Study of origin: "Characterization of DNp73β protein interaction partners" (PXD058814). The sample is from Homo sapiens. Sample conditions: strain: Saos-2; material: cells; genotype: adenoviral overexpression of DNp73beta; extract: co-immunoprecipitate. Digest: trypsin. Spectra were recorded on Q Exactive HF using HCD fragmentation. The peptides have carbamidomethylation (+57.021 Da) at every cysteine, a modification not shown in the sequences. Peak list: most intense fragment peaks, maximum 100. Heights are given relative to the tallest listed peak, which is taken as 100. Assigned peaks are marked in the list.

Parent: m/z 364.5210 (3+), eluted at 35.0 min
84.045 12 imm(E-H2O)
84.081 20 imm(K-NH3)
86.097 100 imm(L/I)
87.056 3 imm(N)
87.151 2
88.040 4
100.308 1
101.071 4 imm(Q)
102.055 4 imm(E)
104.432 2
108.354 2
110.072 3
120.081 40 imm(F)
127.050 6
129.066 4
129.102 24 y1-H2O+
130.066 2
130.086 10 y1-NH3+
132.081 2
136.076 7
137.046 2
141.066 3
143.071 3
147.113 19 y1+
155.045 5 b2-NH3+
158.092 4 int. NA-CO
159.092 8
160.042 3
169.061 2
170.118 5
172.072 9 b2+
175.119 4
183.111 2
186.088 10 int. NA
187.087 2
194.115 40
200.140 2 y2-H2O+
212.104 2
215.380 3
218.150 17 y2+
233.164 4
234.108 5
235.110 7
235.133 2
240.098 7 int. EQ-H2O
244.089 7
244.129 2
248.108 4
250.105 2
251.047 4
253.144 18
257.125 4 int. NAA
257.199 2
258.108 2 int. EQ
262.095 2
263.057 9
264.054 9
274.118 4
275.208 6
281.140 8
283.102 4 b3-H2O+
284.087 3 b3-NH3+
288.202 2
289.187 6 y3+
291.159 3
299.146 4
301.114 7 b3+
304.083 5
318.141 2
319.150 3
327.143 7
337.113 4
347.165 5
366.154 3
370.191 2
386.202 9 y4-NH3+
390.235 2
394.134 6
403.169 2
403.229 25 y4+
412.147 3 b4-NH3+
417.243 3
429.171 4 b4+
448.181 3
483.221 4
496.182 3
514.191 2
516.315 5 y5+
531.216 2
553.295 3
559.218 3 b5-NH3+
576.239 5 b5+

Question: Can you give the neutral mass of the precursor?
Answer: That works out to 1090.541 Da: (m/z − 1.00728) × 3.

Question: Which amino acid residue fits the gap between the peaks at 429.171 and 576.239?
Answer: Gap of 147.068 observed, consistent with residue mass 147.068 for phenylalanine (F).

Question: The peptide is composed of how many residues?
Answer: Length: 10 residues.

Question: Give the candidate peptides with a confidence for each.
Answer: GNEQFINAAK [0.99]

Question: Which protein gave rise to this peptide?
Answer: Serine protease 1 (PRSS1, P07477), residues 83 to 92; it is shared, with other genes numbering 4.

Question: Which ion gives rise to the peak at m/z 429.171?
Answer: m/z 429.171 is b4+: the first 4 residues (GNEQ), charge 1+.